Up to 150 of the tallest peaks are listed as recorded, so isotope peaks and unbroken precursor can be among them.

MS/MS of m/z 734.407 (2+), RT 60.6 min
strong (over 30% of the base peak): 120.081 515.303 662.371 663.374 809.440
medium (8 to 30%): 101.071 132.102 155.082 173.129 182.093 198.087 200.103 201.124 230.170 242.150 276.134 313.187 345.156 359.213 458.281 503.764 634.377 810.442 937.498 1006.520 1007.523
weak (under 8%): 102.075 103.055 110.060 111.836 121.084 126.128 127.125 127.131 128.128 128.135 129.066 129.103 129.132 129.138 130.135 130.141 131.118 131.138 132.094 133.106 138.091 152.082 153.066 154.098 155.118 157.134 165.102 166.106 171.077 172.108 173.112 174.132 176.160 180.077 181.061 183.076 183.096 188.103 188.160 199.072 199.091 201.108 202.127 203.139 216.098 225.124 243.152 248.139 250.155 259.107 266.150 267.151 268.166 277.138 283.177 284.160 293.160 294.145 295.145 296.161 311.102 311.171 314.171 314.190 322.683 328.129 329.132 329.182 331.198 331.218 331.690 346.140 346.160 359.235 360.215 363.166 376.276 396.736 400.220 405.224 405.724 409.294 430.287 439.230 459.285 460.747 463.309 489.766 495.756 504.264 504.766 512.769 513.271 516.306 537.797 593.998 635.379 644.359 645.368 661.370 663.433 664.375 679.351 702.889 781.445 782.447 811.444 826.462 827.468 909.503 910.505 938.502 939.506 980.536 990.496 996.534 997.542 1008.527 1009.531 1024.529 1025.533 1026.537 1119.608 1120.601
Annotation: b4+ at 662.37, imm F at 120.08, b4+ iso1 at 663.37, b3+ at 515.30, b5+ at 809.44, y1+ at 132.10, y3-H2O+ at 313.19, internal-SI-CO at 173.13, internal-QS-H2O at 198.09, a4+ at 634.38, b1+ at 359.21, b7-H2O+ at 1006.52, b5+ iso1 at 810.44, imm Q at 101.07, b7-H2O+ iso1 at 1007.52, b6+ at 937.50, b2+ at 458.28, internal-FQ at 276.13, internal-SI at 201.12, internal-FQS-H2O at 345.16, internal-QA at 200.10, internal-IQ at 242.15, whole tag at 230.17, a5+ at 781.45, b3+ iso1 at 516.31, internal-QA-CO at 172.11, b7+ at 1024.53, imm F iso1 at 121.08, b4+ iso2 at 664.38, y2+ at 203.14, a4+ iso1 at 635.38, b6+ iso1 at 938.50, b5+ iso2 at 811.44, b7+ iso1 at 1025.53, b7-H2O+ iso2 at 1008.53, a1+ at 331.22, y3-H2O+ iso1 at 314.19, internal-QS at 216.10, a2+ at 430.29, a5+ iso1 at 782.45, y3-NH3+ at 314.17, tag reporter at 129.13, internal-QS-H2O iso1 at 199.09, tag reporter at 129.14, internal-QSI-H2O at 311.17, tag reporter at 130.14, tag reporter at 130.14, tag reporter at 127.13, b2+ iso1 at 459.29, b1+ iso1 at 360.22, internal-QSI at 329.18, tag reporter at 128.14, y3+ at 331.20, internal-SI-CO iso1 at 174.13, internal-FQS-H2O iso1 at 346.16, tag reporter at 128.13, a6+ at 909.50, tag reporter at 126.13, tag reporter at 127.13, b6+ iso2 at 939.51, b4-H2O+ at 644.36, internal-FQS at 363.17, tag reporter at 131.14, a7+ at 996.53, internal-FF-CO at 267.15, internal-QA iso1 at 201.11, internal-FQ iso1 at 277.14, y1+ iso1 at 133.11, a7+ iso1 at 997.54, internal-FQ-CO at 248.14, imm Q iso1 at 102.08, internal-SIQA at 400.22, b8-H2O+ at 1119.61, a6+ iso1 at 910.51, internal-QS-CO at 188.10, internal-FF at 295.15, b7-H2O+ iso3 at 1009.53, internal-IQ iso1 at 243.15, internal-SI iso1 at 202.13, b7+ iso2 at 1026.54, internal-QA-CO iso1 at 173.11, b4-H2O+ iso1 at 645.37
Sequence: (tmt)-EVGFFQSIQAL
How sure: firm, 99%
Competing matches: none close
Molecular formula: C66[13C]4H107N14[15N]O19
Monoisotopic mass: 1466.7972 Da
Explained intensity: 84%
Bonds covered: 10 of 10
Protein: Ryanodine receptor 1 (Ryr1, E9PZQ0)
Position in protein: 3828-3838
Precursor neutral mass: 1466.799 Da
Termini: one end was not made by the enzyme
Order not shown by the fragments: none

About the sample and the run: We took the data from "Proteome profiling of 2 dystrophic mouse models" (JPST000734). Sample: Mus musculus. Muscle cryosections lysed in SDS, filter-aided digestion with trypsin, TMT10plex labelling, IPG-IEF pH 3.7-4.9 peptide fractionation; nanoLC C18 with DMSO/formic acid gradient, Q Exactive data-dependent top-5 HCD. Conditions of this sample: strain: C57BL/6 background; material: tibialis anterior muscle; health: mixed: healthy and Duchenne muscular dystrophy models; time: 80 weeks of age; multiplexed genotypes: wild type, mdx, mdx52 (3 mice each); fraction: IEF fraction 16. Protease for the digest: trypsin. Fragmentation by HCD; spectra measured on Q Exactive.